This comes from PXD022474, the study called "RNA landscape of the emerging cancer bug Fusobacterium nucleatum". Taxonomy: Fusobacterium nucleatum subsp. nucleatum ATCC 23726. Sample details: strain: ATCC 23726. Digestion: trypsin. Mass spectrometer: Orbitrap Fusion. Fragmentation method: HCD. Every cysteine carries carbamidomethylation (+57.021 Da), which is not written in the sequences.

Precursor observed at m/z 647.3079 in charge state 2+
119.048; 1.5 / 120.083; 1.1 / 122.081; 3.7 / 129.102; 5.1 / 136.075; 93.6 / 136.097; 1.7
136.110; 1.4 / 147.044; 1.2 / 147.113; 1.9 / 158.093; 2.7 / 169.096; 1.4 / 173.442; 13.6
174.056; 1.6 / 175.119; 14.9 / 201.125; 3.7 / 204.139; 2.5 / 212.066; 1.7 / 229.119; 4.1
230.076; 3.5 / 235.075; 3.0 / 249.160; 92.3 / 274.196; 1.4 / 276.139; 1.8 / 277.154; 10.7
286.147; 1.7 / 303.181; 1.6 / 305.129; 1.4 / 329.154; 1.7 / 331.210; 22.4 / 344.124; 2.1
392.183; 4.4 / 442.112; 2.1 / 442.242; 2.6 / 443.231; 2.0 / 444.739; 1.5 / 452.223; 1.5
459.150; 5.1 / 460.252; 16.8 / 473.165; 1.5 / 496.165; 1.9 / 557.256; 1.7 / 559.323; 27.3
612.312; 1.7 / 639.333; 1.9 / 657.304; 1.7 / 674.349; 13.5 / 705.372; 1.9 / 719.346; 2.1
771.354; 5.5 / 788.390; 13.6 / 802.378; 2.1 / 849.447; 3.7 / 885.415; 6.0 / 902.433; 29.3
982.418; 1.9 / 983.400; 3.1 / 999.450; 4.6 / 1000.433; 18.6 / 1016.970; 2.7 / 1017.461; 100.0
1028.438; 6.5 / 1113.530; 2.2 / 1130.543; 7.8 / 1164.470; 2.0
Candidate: YIDNNDVEGVR
How sure: 99%
Elemental formula: C54H84N16O21
Precursor error: +1.2 ppm
Backbone bonds with an ion: 9 of 10
Measured neutral mass: 1292.601 Da
Order not shown by the fragments: G9-V10
Fragment ions:
119.048; 1.5 <unassigned> / 120.083; 1.1 <unassigned> / 122.081; 3.7 <unassigned> / 129.102; 5.1 <unassigned> / 136.075; 93.6 <Imm-Y> / 136.097; 1.7 <unassigned>
136.110; 1.4 <unassigned> / 147.044; 1.2 <unassigned> / 147.113; 1.9 <unassigned> / 158.093; 2.7 <y1-NH3> / 169.096; 1.4 <unassigned> / 173.442; 13.6 <unassigned>
174.056; 1.6 <unassigned> / 175.119; 14.9 <y1> / 201.125; 3.7 <int(ID-CO)> / 204.139; 2.5 <unassigned> / 212.066; 1.7 <unassigned> / 229.119; 4.1 <int(ID)>
230.076; 3.5 <int(DN)> / 235.075; 3.0 <unassigned> / 249.160; 92.3 <a2> / 274.196; 1.4 <unassigned> / 276.139; 1.8 <unassigned> / 277.154; 10.7 <b2>
286.147; 1.7 <unassigned> / 303.181; 1.6 <unassigned> / 305.129; 1.4 <unassigned> / 329.154; 1.7 <unassigned> / 331.210; 22.4 <y3> / 344.124; 2.1 <unassigned>
392.183; 4.4 <b3> / 442.112; 2.1 <unassigned> / 442.242; 2.6 <y4-H2O> / 443.231; 2.0 <y4-NH3> / 444.739; 1.5 <unassigned> / 452.223; 1.5 <unassigned>
459.150; 5.1 <int(DNND)> / 460.252; 16.8 <y4> / 473.165; 1.5 <unassigned> / 496.165; 1.9 <unassigned> / 557.256; 1.7 <unassigned> / 559.323; 27.3 <y5>
612.312; 1.7 <unassigned> / 639.333; 1.9 <unassigned> / 657.304; 1.7 <unassigned> / 674.349; 13.5 <y6> / 705.372; 1.9 <unassigned> / 719.346; 2.1 <unassigned>
771.354; 5.5 <unassigned> / 788.390; 13.6 <y7> / 802.378; 2.1 <unassigned> / 849.447; 3.7 <unassigned> / 885.415; 6.0 <y8-NH3> / 902.433; 29.3 <y8>
982.418; 1.9 <unassigned> / 983.400; 3.1 <unassigned> / 999.450; 4.6 <y9-H2O> / 1000.433; 18.6 <y9-NH3> / 1016.970; 2.7 <unassigned> / 1017.461; 100.0 <y9>
1028.438; 6.5 <unassigned> / 1113.530; 2.2 <y10-NH3> / 1130.543; 7.8 <y10> / 1164.470; 2.0 <unassigned>